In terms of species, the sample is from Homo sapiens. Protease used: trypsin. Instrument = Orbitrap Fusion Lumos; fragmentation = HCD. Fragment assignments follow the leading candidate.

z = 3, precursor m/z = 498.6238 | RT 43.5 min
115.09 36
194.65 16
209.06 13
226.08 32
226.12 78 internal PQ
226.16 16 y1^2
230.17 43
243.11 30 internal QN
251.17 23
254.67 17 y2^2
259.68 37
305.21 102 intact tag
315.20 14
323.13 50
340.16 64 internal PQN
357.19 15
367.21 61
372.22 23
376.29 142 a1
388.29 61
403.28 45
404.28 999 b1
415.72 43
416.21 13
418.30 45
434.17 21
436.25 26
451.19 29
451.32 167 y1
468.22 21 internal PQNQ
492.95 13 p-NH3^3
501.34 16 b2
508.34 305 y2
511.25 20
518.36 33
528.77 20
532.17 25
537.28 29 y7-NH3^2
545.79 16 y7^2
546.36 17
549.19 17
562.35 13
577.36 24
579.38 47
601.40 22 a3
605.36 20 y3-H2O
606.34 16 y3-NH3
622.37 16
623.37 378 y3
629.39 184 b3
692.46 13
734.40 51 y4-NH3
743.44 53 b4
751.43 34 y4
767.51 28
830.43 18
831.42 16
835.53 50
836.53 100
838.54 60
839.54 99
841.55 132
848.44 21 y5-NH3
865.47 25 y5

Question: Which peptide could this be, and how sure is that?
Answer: {"[TMTpro]-VPQNQN[Deamidated]GK[TMTpro]": 0.99}

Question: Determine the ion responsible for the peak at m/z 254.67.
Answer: m/z: 254.67 | Ion: y2^2 | Description: the last 2 residues (GK), charge 2+

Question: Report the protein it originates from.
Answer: Nucleolin (NCL, P19338), residues 514 to 521.